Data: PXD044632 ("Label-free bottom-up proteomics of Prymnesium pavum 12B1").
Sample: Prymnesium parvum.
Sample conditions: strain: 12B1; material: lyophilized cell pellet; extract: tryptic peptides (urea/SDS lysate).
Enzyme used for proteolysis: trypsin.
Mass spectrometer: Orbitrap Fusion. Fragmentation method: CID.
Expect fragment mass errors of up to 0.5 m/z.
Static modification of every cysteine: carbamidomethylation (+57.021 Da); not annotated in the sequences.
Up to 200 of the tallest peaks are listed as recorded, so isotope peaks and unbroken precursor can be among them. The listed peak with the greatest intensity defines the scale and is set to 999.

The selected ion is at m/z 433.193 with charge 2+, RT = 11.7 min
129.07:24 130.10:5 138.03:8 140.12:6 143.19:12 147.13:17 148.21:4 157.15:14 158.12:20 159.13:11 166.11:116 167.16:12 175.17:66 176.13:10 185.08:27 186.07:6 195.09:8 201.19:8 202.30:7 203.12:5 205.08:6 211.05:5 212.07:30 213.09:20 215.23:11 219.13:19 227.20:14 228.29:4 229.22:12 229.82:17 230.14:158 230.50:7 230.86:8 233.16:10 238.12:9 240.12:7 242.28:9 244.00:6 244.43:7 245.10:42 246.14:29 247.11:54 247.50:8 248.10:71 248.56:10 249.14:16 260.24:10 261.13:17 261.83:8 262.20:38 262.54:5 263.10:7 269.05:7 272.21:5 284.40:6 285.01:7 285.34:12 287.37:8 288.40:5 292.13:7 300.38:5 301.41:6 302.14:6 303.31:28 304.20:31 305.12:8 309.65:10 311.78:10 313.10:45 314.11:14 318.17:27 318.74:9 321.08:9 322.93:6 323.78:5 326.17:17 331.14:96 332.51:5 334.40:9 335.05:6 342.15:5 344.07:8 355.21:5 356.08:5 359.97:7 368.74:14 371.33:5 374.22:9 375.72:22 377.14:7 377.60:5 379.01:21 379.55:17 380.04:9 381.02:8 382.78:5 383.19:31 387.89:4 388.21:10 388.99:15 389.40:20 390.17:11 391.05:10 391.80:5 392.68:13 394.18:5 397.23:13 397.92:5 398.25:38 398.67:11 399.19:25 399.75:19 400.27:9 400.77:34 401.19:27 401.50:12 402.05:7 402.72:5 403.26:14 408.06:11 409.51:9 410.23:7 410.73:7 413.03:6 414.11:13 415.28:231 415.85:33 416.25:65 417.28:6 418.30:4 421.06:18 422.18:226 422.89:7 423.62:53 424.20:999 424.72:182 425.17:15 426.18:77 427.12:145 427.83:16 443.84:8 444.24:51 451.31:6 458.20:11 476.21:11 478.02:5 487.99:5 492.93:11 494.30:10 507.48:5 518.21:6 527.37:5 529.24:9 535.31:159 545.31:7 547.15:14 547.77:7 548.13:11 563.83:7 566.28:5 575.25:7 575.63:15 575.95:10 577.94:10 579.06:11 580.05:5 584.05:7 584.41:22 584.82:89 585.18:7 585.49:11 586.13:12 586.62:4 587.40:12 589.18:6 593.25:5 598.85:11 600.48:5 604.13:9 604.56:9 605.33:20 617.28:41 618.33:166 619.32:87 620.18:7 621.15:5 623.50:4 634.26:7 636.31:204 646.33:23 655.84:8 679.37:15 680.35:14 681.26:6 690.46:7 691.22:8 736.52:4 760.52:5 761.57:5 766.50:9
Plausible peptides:
- DNTICSR, probability 0.99
Elemental formula: C32H56N12O14S
Theoretical neutral mass: 864.3760 Da
Cleavages seen: 6 of 6
From protein: Uncharacterized protein (AB1Y20_020855, A0AB34JUR4)
Position in protein: 550-556
Stretches of unproven order: none
Annotated peaks:
158.12 → y1-17
175.17 → y1
212.07 → b2-18
230.14 → b2
245.10 → y2-17
262.20 → y2
303.31 → a3
313.10 → b3-18
331.14 → b3
375.72 → y6^2
422.18 → y3
424.20 → parent-18^2
426.18 → b4-18
427.12 → b4-17
444.24 → b4
535.31 → y4
618.33 → y5-18
636.31 → y5